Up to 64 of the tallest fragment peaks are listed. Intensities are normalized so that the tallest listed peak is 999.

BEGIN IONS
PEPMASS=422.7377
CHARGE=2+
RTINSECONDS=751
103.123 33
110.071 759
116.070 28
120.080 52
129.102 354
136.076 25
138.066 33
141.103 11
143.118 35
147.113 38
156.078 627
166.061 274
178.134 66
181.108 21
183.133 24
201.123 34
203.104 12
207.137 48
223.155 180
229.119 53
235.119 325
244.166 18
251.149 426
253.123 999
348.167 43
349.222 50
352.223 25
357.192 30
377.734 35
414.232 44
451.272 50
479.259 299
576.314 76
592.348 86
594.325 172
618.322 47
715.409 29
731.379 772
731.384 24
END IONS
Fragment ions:
- y1 +H, 156.078
- y5, 594.325
- y6 +H, 731.384
- b2 +LH, 251.149
- b4 +DI, 479.259
- b5 +L, 592.348
- y1-H2O, 138.066
- y2-H2O, 235.119
- y5-H2O, 576.314
- y6-H2O(2+), 357.192
- b3-H2O, 348.167
- a2, 223.155
- p-NH3(2+), 414.232
- int DI-CO, 201.123
- int DI, 229.119
- imm(H), 110.071
Interpretation: LHDILPH (very strong, 98%)
Molecular formula: C39H61N11O10
Mass error: +0.7 ppm
Share of listed intensity explained: 51%
Cleavages seen: 5 of 6
Precursor neutral mass: 843.461 Da
Stretches of unproven order: D3-I4

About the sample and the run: The peptides come from proteins digested with trypsin.